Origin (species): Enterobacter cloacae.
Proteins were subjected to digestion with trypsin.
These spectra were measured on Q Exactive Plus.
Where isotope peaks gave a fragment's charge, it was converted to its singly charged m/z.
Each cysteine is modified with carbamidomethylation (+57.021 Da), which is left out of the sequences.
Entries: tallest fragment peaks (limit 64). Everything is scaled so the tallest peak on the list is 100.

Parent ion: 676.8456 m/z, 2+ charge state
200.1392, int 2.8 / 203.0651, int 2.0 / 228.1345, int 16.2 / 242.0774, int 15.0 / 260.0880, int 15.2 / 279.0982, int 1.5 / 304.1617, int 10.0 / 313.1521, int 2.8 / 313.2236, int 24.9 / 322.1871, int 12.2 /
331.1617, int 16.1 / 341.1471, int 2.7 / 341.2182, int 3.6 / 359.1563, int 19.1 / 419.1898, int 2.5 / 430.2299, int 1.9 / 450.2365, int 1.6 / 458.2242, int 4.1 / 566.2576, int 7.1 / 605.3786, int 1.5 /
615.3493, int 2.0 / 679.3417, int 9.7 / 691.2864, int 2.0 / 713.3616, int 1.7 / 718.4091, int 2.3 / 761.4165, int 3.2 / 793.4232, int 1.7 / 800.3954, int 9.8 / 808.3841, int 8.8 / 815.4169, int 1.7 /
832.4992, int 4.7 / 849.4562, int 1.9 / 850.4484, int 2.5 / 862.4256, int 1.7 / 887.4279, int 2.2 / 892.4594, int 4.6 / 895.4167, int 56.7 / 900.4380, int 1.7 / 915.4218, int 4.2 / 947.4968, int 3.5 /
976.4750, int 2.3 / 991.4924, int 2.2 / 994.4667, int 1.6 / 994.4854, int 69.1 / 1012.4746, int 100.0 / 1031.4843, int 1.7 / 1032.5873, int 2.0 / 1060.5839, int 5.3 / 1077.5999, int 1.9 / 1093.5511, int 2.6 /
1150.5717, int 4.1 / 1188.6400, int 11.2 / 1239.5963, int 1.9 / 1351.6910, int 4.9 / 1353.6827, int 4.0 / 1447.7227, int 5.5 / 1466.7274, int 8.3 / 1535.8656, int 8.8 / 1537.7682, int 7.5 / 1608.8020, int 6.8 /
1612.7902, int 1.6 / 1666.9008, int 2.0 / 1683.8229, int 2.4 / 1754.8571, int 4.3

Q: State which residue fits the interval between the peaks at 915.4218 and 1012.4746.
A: Observed 97.0528, residue mass 97.0528, matched to proline (P).

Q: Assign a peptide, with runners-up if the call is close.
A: LGGIPDSYIDFR
Confidence: confident, 99%

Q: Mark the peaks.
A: 322.1871 [y2] | 713.3616 [y5] | 800.3954 [y6] | 915.4218 [y7] | 1012.4746 [y8] | 1239.5963 [y11] | 228.1345 [b3] | 341.2182 [b4] | 994.4667 [y8-H2O] | 200.1392 [a3] | 313.2236 [a4]

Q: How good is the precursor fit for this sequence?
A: Compared with the calculated m/z (676.8459), the error amounts to -0.4 ppm.

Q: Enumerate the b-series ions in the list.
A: b3 and b4.

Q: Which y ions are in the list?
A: y2, y5, y6, y7, y8 and y11.